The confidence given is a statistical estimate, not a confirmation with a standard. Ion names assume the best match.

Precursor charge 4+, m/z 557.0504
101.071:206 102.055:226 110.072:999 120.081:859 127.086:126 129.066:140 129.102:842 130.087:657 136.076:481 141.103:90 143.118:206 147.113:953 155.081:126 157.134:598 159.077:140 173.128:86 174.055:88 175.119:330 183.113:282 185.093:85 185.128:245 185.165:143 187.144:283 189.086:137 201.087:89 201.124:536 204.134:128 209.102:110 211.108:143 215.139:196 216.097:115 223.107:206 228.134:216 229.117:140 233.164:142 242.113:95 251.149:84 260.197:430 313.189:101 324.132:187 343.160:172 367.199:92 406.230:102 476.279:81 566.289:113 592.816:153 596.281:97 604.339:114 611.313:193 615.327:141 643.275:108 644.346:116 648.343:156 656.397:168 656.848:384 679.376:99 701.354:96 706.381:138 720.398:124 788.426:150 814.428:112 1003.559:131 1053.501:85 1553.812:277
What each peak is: 147.113 (y1), 260.197 (y2), 656.397 (y6), 592.816 (y11^2+), 656.848 (y12^2+), 706.381 (y13^2+), 185.128 (b2), 313.189 (b3), 701.354 (b7), 814.428 (b8), 129.102 (y1-H2O), 130.087 (y1-NH3), 157.134 (a2), 101.071 (imm(Q)), 102.055 (imm(E))
Suggested sequence: ALQTSAELVQAGERDPEAVIK
Reliability: fairly high
Competing matches: none
Modifications: none
Chemical formula: C95H161N27O34
Precursor mass error: +1.2 ppm
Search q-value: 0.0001
From protein: Pantothenate synthetase (panC, P52998)
Species: Bacillus subtilis

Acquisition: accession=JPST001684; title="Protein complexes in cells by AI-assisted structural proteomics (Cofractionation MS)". The sample was obtained from Bacillus subtilis subsp. subtilis str. 168. The sample: strain: 168. Protease for the digest: trypsin. The peptides were measured on Q Exactive.